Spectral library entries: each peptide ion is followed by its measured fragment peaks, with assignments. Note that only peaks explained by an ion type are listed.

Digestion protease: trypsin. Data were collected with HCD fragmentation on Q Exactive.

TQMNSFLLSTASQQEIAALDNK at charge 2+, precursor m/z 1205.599
pk 129.102 7 [y(1)-H2O]; pk 147.113 7 [y(1)]; pk 230.114 56 [b(2)]; pk 261.156 32 [y(2)]; pk 333.124 7 [int(MNS)]; pk 343.147 4 [b(3)-H2O]; pk 361.155 13 [b(3)]; pk 371.190 5 [int(QEI)]; pk 376.185 30 [y(3)]; pk 475.198 7 [b(4)];
pk 489.267 41 [y(4)]; pk 544.222 6 [b(5)-H2O]; pk 560.304 44 [y(5)]; pk 562.229 7 [b(5)]; pk 631.341 57 [y(6)]; pk 691.294 15 [b(6)-H2O]; pk 692.274 7 [b(6)-NH3]; pk 709.297 14 [b(6)]; pk 744.432 22 [y(7)]; pk 804.376 14 [b(7)-H2O];
pk 805.360 25 [b(7)-NH3]; pk 822.382 16 [b(7)]; pk 873.463 15 [y(8)]; pk 917.448 17 [b(8)-H2O]; pk 935.462 14 [b(8)]; pk 1001.524 17 [y(9)]; pk 1112.553 7 [y(10)-NH3]; pk 1129.584 6 [y(10)]; pk 1216.621 47 [y(11)]; pk 1388.702 40 [y(13)];
pk 1457.734 6 [y(14)-H2O]; pk 1458.700 5 [y(14)-NH3]; pk 1475.735 100 [y(14)]; pk 1588.819 67 [y(15)]; pk 1701.908 31 [y(16)]
P(correct): 0.99

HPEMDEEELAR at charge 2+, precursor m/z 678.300
pk 102.056 6 [E immonium]; pk 110.072 58 [H immonium]; pk 158.092 2 [y(1)-NH3]; pk 175.119 10 [y(1)]; pk 199.108 8 [int(PE-CO)]; pk 227.103 15 [int(PE)]; pk 235.119 34 [b(2)]; pk 346.152 18 [b(3)-H2O]; pk 359.239 5 [y(3)]; pk 473.167 3 [int(PEMD)];
pk 488.282 5 [y(4)]; pk 609.770 26 [y(10)(2+)]; pk 617.330 5 [y(5)]; pk 669.294 100 [precursor-H2O(2+)]; pk 746.366 10 [y(6)]; pk 861.399 8 [y(7)]; pk 992.437 32 [y(8)]; pk 1121.478 29 [y(9)]; pk 1218.532 40 [y(10)]
P(correct): 0.99

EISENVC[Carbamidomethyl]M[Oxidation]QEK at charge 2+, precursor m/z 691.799
pk 101.071 4 [Q immonium]; pk 102.056 15 [a(1)]; pk 129.103 23 [y(1)-H2O]; pk 130.087 12 [y(1)-NH3]; pk 147.113 21 [y(1)]; pk 215.139 100 [a(2)]; pk 225.125 10 [b(2)-H2O]; pk 243.134 17 [b(2)]; pk 276.157 5 [y(2)]; pk 312.158 20 [b(3)-H2O];
pk 313.115 4 [int(SEN-H2O)]; pk 331.126 18 [int(SEN)]; pk 551.251 16 [y(4)]; pk 647.286 18 [y(5)-CH4SO]; pk 711.280 50 [y(5)]; pk 746.349 5 [y(6)-CH4SO]; pk 810.352 19 [y(6)]; pk 924.391 30 [y(7)]; pk 1053.445 12 [y(8)]; pk 1076.474 23 [y(9)-CH4SO];
pk 1140.465 45 [y(9)]
P(correct): 0.99

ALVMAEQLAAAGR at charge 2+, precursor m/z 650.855
pk 101.072 10 [Q immonium]; pk 104.053 8 [M immonium]; pk 143.082 7 [int(AA)]; pk 157.134 50 [a(2)]; pk 175.119 18 [y(1)]; pk 185.129 100 [b(2)]; pk 185.165 6 [int(LV-CO)]; pk 200.103 7 [int(AAG)]; pk 201.087 6 [int(AE)]; pk 203.121 21 [int(VM-CO)];
pk 213.160 7 [int(LV)]; pk 231.117 14 [int(VM)]; pk 232.141 11 [y(2)]; pk 284.197 59 [b(3)]; pk 302.156 9 [int(VMA)]; pk 332.127 7 [int(MAE)]; pk 374.216 29 [y(4)]; pk 445.253 46 [y(5)]; pk 558.337 33 [y(6)]; pk 669.368 7 [y(7)-NH3];
pk 686.396 47 [y(7)]; pk 815.438 64 [y(8)]; pk 886.475 100 [y(9)]; pk 1017.516 96 [y(10)]; pk 1116.588 27 [y(11)]
P(correct): 0.99

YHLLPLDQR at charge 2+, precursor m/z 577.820
pk 101.072 19 [Q immonium]; pk 110.072 69 [H immonium]; pk 136.076 47 [Y immonium]; pk 175.119 26 [y(1)]; pk 273.135 19 [a(2)]; pk 301.130 100 [b(2)]; pk 303.178 62 [y(2)]; pk 414.214 54 [b(3)]; pk 496.292 12 [y(8)(2+)]; pk 628.343 64 [y(5)];
pk 741.426 40 [y(6)]; pk 854.512 77 [y(7)]
P(correct): 0.99

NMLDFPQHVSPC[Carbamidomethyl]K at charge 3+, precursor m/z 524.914
pk 104.053 9 [M immonium]; pk 110.072 51 [H immonium]; pk 120.081 100 [F immonium]; pk 129.103 34 [y(1)-H2O]; pk 130.087 19 [y(1)-NH3]; pk 147.113 30 [y(1)]; pk 218.097 22 [a(2)]; pk 246.091 9 [b(2)]; pk 404.197 12 [y(3)]; pk 476.738 34 [y(8)(2+)];
pk 491.227 13 [y(4)]; pk 550.273 19 [y(9)(2+)]; pk 590.297 7 [y(5)]; pk 607.786 7 [y(10)(2+)]; pk 727.357 10 [y(6)]; pk 952.463 15 [y(8)]
P(correct): 0.99